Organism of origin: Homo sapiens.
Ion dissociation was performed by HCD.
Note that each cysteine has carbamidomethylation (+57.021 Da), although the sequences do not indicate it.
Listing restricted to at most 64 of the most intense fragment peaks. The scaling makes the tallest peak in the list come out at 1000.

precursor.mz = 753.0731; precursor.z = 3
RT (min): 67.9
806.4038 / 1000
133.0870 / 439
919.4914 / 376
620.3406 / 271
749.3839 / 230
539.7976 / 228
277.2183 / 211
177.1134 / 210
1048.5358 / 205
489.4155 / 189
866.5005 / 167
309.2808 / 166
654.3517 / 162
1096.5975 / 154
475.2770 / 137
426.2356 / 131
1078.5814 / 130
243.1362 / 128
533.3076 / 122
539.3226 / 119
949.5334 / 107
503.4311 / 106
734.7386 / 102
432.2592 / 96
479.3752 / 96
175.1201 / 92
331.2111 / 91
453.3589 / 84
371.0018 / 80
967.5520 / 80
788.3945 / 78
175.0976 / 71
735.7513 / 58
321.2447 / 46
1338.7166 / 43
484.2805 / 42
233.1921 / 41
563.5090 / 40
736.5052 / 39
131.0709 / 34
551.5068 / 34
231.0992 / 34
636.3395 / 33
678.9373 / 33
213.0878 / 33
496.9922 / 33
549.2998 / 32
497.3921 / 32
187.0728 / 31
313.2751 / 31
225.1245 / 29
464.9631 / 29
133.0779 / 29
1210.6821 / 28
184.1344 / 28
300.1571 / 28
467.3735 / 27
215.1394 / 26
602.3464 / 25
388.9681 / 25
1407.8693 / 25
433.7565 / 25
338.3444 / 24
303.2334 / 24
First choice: PSLQIDVLTELELGESTTGVR
Confidence: firm
PTMs: none
Monoisotopic mass: 2256.1849 Da
Precursor mass error: +5.6 ppm
Cleavages seen: 15 of 20
Protein: Protein kinase C-binding protein NELL2 (NELL2, Q99435)
Residues: 26-46
Observed mass: 2256.197 Da
Peak assignments: 175.1201 (y1); 187.0728 (GE internal); 213.0878 (TE-H2O internal); 215.1394 (LT internal); 225.1245 (EL-H2O internal); 231.0992 (TE internal); 243.1362 (EL internal); 300.1571 (ELG internal); 331.2111 (y3); 426.2356 (b4); 432.2592 (y4); 533.3076 (y5); 539.3226 (b5); 620.3406 (y6); 636.3395 (b6-H2O); 654.3517 (b6); 749.3839 (y7); 788.3945 (y8-H2O); 806.4038 (y8); 866.5005 (b8); 919.4914 (y9); 949.5334 (b9-H2O); 967.5520 (b9); 1048.5358 (y10); 1078.5814 (b10-H2O); 1096.5975 (b10); 1338.7166 (b12)